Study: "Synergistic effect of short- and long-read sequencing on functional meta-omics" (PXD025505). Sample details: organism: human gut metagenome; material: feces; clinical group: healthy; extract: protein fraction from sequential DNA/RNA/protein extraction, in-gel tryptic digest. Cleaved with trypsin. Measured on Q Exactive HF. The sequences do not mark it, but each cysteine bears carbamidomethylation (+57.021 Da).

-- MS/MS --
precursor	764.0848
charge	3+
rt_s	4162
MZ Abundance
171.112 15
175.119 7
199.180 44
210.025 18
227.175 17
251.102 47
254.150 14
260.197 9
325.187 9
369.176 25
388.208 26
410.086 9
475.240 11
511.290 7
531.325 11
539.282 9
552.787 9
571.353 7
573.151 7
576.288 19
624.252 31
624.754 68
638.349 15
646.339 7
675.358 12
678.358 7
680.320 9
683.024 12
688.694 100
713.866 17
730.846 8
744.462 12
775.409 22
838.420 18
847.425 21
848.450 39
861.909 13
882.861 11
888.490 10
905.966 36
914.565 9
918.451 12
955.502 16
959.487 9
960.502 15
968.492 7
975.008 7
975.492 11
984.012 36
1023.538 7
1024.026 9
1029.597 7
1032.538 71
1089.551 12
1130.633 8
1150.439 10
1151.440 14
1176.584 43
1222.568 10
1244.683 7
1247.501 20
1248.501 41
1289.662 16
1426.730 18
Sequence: ILPGVDGLVHISEISNDRVEK (prob. 0.99)
Mods: none | Formula: C100H168N28O33 | Explained intensity: 49% | Bond coverage: 12 of 20 | Order not fixed by the main ion series: G7-V9, S15-D17, R18-K21
Annotation: y_4 (531.325); y_7 (847.425); y_8 (960.502); y_9 (1089.551); y_10 (1176.584); y_11 (1289.662); y_12 (1426.730); y_12 2+ (713.866); y_15 2+ (848.450); y_16 2+ (905.966); y_17 2+ (955.502); y_18 2+ (984.012); y_19 2+ (1032.538); y_19 3+ (688.694); b_2 (227.175); y_18-H2O 2+ (975.008); y_18-NH3 2+ (975.492); y_19-H2O 2+ (1023.538); y_19-NH3 2+ (1024.026); a_2 (199.180); internal PGV (254.150); internal PGVD (369.176); internal PGVDGL (539.282)